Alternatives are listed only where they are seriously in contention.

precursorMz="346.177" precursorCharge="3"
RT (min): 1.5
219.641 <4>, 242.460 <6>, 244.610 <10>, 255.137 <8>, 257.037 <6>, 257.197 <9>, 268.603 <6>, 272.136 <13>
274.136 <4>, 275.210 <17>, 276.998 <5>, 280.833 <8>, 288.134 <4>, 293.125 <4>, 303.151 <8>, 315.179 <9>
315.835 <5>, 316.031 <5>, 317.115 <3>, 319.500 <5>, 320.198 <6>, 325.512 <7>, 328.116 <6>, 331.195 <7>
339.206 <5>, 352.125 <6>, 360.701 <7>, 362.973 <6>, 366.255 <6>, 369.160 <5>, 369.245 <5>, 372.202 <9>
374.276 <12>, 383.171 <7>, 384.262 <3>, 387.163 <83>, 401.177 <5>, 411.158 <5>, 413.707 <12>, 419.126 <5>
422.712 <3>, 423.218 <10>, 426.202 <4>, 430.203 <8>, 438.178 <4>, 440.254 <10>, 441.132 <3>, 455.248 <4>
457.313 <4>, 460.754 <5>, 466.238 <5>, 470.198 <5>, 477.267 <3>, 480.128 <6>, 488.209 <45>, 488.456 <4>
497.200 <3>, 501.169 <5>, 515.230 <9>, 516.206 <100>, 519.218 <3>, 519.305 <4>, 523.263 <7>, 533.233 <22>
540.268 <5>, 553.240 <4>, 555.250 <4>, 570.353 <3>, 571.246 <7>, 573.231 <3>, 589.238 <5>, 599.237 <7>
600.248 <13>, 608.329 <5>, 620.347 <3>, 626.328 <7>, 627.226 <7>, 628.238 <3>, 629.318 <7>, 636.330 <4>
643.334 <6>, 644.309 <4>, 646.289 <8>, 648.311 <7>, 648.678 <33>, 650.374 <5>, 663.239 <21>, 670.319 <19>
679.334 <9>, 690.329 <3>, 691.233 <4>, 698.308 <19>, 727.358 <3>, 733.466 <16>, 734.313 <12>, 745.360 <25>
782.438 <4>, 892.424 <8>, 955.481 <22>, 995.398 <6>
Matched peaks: 275.210 [y2], 374.276 [y3], 272.136 [b2], 387.163 [b3], 516.206 [b4], 663.239 [b5], 257.197 [y2-H2O], 457.313 [y4-CH4SO], 698.308 [b6-CH4SO], 488.209 [a4], 383.171 [internal-RDE-H2O], 401.177 [internal-RDE]
Suggested sequence: DRDEM[Oxidation]VKK
Match confidence: fairly confident
Other possibilities: none in contention
PTMs: oxidation on M5 | Explained intensity: 35% | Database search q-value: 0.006 | Protein's organism: Mus musculus | Observed mass: 1035.509 Da | Residues the ladder does not order: D1-R2

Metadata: organism=Mus musculus. Sample conditions: extract: BONCAT-labelled protein enrichment (DBCO beads). The protease used was trypsin. These spectra were measured on timsTOF Pro.